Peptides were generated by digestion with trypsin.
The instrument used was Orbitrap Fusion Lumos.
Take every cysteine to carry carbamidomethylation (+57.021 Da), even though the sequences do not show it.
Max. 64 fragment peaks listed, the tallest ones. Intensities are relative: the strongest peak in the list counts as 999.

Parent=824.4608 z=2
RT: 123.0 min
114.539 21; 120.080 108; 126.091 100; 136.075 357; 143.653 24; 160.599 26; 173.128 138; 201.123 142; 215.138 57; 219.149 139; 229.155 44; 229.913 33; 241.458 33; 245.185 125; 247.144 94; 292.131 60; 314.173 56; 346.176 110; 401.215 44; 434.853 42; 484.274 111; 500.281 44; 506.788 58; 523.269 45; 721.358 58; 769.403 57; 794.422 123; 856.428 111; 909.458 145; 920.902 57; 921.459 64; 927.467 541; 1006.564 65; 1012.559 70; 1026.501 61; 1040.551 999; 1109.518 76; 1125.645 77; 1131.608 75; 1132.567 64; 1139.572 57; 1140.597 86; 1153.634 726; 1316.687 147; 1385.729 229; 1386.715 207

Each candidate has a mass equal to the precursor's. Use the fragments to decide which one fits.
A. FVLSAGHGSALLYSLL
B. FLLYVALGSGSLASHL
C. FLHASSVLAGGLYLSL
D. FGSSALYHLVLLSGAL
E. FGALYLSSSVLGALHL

A, that is, FVLSAGHGSALLYSLL. Compare the matched b and y ions: 8 for A, 1 for B, 3 for C, 1 for D and 0 for E.

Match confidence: near certain, 99%
Peak assignments:
120.080: Imm-F
136.075: Imm-Y
173.128: internal LS-CO
201.123: internal LS
219.149: a2
245.185: y2
247.144: b2
500.281: b5-H2O
769.403: b8
856.428: b9
909.458: b10-H2O
927.467: b10
1012.559: a11
1040.551: b11
1125.645: a12
1153.634: b12
1316.687: b13
1385.729: b14-H2O